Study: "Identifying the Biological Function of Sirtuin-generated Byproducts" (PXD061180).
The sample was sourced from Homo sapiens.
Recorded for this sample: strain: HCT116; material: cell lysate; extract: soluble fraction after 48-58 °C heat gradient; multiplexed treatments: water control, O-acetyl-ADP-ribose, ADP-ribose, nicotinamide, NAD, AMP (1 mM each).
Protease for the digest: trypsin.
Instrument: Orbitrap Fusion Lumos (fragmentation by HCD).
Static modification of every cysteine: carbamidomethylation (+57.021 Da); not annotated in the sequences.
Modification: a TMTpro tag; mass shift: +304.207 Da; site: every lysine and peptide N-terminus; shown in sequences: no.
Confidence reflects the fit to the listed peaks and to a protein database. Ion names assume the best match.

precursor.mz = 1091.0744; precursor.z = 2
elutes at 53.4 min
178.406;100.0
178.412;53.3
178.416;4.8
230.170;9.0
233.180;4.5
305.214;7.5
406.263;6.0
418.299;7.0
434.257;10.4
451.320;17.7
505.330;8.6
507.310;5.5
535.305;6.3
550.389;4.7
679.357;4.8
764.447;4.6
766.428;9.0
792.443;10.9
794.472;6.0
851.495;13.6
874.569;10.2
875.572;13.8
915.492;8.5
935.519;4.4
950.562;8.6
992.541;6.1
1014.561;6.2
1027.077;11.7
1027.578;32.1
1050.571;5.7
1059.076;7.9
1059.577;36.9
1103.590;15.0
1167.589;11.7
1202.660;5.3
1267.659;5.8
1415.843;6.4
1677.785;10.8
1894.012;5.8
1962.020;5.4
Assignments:
305.214: whole tag
406.263: a(1)
434.257: b(1)
451.320: y(1)
507.310: a(2)
535.305: b(2)
679.357: b(4)
764.447: a(5)
792.443: b(5)
794.472: y(4)-CH4SO
851.495: y(5)-CH4SO
915.492: y(5)
950.562: y(6)-CH4SO
1014.561: y(6)
1059.076: parent-CH4SO 2+
1103.590: b(8)-CH4SO
1167.589: b(8)
1202.660: b(9)-CH4SO
Peptide call: ETSGLM(ox)LDVGPYM(ox)K
P(correct): 99%
Lower-ranked matches: -
Modified residues: oxidation on M6 and oxidation on M13 | Precursor mass error: -0.5 ppm | Measured neutral mass: 2180.134 Da | Order taken from the database: S3-G4, M6-D8, G10-M13